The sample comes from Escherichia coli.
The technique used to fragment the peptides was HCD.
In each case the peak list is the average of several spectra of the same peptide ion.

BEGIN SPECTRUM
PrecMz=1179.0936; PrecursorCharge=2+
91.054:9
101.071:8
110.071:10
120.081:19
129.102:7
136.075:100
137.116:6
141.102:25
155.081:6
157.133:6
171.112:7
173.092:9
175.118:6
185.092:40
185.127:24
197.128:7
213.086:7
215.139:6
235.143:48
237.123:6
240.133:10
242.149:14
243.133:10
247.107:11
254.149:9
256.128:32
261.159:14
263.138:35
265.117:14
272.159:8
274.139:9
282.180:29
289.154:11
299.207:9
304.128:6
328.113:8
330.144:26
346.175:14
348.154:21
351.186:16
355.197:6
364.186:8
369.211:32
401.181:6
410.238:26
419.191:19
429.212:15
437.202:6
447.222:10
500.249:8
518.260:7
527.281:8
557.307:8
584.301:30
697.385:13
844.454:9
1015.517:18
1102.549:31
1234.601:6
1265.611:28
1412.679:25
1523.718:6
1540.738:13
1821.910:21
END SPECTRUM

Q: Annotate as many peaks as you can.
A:
185.13,y(1)
272.16,y(2)
369.21,y(3)
527.28,y(5)
584.30,y(6)
697.39,y(7)
844.45,y(8)
1015.52,y(10)
1102.55,y(11)
1265.61,y(12)
1412.68,y(13)
1540.74,y(14)
1821.91,y(17)
263.14,b(2)
364.19,b(3)
254.15,y(2)-H2O
1523.72,y(14)-NH3
346.18,b(3)-H2O
447.22,b(4)-H2O
518.26,b(5)-H2O
235.14,a(2)
155.08,int TA-H2O
171.11,int LG
173.09,int TA
185.09,int PS
237.12,int YT-CO
240.13,int APA
242.15,int LQ
247.11,int YT-H2O
256.13,int GTP
261.16,int FL
265.12,int YT
274.14,int TTA
282.18,int PAL
410.24,int PALQ
437.20,int YTTA
557.31,int PALQF
101.07,imm. Q
120.08,imm. F
136.08,imm. Y

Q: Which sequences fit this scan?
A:
* VYTTAPALQFYSGNFLGGTPSR(+10): firm

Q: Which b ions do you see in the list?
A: b2 and b3.

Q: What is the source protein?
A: Aldose 1-epimerase (galM, P0A9C3), residues 274 to 295.

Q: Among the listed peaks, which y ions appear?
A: y1, y2, y3, y5, y6, y7, y8, y10, y11, y12, y13, y14 and y17.

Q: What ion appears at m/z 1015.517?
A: At m/z 1015.517: y(10), corresponding to the last 10 residues (GNFLGGTPSR), charge 1+.